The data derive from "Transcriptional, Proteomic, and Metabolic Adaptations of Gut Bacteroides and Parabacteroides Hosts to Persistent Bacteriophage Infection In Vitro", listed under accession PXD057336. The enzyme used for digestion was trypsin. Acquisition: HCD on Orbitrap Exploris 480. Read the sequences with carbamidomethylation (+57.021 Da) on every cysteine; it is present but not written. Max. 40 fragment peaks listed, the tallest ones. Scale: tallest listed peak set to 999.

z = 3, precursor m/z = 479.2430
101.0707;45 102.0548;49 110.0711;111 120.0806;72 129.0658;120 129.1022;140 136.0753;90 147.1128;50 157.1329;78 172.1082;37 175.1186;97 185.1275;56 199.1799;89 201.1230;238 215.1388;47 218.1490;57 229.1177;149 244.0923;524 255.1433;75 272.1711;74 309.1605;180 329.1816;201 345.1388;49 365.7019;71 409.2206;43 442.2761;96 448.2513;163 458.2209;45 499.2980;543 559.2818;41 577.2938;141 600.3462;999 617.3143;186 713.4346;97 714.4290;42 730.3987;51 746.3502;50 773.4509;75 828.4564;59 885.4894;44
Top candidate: TDKWTNIESSVR
Match confidence: highly likely, 90%
Modified residues: none
Chemical formula: C61H98N18O22
Calculated mass: 1434.7103 Da
Intensity explained: 11%
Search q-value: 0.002
Stretches of unproven order: T1-N6, S9-V11
Peak assignments:
448.2513: y(4)
577.2938: y(5)
175.1186: y(1)
746.3502: b(6)
102.0548: immonium E
559.2818: y(5)-H2O
172.1082: y(3)-H2O++
Probably co-isolated: AGDITGGLPR, charge 2, m/z 478.76; its peaks: b(2) 129.0658, b(3) 244.0923, y(2) 272.1711, y(4) 442.2761, b(5) 458.2209, y(5) 499.2980, y(6) 600.3462, y(7) 713.4346, y(8) 828.4564